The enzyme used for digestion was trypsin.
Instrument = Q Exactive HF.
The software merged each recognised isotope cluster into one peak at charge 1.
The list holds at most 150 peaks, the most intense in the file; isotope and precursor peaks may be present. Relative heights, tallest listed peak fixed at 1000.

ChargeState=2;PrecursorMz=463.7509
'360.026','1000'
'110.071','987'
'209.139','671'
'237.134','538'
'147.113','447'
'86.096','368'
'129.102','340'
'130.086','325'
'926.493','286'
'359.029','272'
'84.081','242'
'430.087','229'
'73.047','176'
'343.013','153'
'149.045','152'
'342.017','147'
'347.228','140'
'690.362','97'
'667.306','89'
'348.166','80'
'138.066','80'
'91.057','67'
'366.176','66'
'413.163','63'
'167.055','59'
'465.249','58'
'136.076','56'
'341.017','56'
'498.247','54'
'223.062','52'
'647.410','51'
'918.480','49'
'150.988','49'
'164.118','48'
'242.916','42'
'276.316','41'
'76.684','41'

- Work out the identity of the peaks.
  - 147.113: y1
- 347.228: y3
- 690.362: y6
- 237.134: b2
- 366.176: b3
- 667.306: b6
- 129.102: y1-H2O
- 130.086: y1-NH3
- 348.166: b3-H2O
- 209.139: a2
- 926.493: p
- 84.081: immonium K-NH3
- 86.096: immonium L/I
- 110.071: immonium H

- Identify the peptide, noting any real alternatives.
  * HVEVDSLK	99%

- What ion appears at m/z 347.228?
  That peak, m/z 347.228, is y3: the last 3 residues (SLK), charge 1+.

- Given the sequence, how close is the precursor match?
  Error in ppm: +0.4 (calculated m/z 463.7507).

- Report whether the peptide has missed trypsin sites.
  Zero missed sites.

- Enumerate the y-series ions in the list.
  y1, y3 and y6.